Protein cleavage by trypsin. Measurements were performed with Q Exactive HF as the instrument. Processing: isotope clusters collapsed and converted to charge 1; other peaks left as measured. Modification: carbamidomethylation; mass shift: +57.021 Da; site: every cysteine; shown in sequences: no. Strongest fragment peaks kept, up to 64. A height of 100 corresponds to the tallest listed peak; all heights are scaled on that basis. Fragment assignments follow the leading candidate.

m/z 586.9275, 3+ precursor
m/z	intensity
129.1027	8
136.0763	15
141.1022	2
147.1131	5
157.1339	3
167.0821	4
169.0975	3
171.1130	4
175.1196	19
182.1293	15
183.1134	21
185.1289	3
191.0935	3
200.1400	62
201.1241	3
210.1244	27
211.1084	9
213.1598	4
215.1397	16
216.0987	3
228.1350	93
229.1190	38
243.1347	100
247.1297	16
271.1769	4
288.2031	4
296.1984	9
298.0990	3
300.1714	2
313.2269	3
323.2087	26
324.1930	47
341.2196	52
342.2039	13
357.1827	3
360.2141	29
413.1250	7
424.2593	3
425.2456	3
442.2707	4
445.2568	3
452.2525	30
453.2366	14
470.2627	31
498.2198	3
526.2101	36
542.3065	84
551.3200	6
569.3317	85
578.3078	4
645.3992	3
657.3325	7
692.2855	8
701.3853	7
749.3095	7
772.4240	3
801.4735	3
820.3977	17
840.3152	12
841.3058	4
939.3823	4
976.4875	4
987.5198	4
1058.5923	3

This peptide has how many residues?
The peptide has 15 residues.

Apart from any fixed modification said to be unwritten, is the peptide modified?
Nope.

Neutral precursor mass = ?
Multiplying (m/z − 1.00728) by 3 gives a neutral mass of 1757.761 Da.

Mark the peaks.
175.1196 [y1]; 445.2568 [y4]; 542.3065 [y5]; 657.3325 [y6]; 820.3977 [y7]; 976.4875 [y9]; 298.0990 [b2]; 413.1250 [b3]; 526.2101 [b4]; 840.3152 [b7]; 939.3823 [b8]; 136.0763 [imm(Y)]

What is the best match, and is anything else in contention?
HCDLPCGVYDPAQAR [firm, 99%]

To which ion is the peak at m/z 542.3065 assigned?
That's y5 at m/z 542.3065, in other words the last 5 residues (PAQAR), charge 1+.

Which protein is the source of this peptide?
Superoxide dismutase, Ni (sodN, A0ABY3YYF7), residues 15 to 29.

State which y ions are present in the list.
y1, y4, y5, y6, y7 and y9.